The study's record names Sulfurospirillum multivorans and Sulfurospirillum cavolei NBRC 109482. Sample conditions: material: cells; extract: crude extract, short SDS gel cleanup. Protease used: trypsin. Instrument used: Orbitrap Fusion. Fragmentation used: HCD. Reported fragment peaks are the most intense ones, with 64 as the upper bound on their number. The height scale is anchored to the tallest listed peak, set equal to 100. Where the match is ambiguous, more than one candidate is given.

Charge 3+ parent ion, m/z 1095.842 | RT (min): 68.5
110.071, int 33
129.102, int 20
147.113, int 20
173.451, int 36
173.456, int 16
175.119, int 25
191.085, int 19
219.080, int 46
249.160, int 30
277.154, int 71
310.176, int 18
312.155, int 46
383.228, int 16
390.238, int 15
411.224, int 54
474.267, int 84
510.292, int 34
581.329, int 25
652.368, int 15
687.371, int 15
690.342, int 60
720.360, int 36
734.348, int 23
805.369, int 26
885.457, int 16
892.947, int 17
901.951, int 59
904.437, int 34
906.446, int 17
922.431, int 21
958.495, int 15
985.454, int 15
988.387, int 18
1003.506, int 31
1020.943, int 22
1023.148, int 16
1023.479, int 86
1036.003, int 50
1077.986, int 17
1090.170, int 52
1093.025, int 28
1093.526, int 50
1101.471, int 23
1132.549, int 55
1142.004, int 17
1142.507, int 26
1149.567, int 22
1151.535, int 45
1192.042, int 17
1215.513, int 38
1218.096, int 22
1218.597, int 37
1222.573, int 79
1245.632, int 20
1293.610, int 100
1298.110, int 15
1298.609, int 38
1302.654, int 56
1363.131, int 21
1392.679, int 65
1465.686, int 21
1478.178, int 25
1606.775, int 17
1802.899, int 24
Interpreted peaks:
immonium H	110.071
y1+	175.119
a2+	191.085
b2+	219.080
y4+	474.267
y6+	690.342
y13++	720.360
y7+	805.369
y8+	904.437
y25+++	985.454
b8+	988.387
y9+	1003.506
b17++	1020.943
y26+++	1023.148
y18++	1036.003
parent-NH3+++	1090.170
y19++	1093.025
y19++ isotope	1093.526
b9+	1101.471
y10+	1132.549
b19++	1142.004
b19++ isotope	1142.507
y20++	1149.567
b10+	1215.513
y21++	1218.096
y21++ isotope	1218.597
y11+	1245.632
y22++	1298.110
y22++ isotope	1298.609
y12+	1302.654
What it could be:
1) SMLTEEC[+57.0215]HLNPYLEEHGIEVVDTDLGER | near certain, 99%
Modifications: carbamidomethylation on C7
Monoisotopic mass: 3284.4966 Da
Intensity explained: 48%
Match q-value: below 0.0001
Likely co-fragmented peptide: LYLPVDVVAAQTC[+57.0215]SQDATIK/2 at m/z 1096.57, with y1+ 147.113, b2+ 277.154, b3+ 390.238, y8+ 922.431, y9+ 1023.479, y10+ 1151.535, y11+ 1222.573, y12+ 1293.610, y13+ 1392.679, y15+ 1606.775, y17+ 1802.899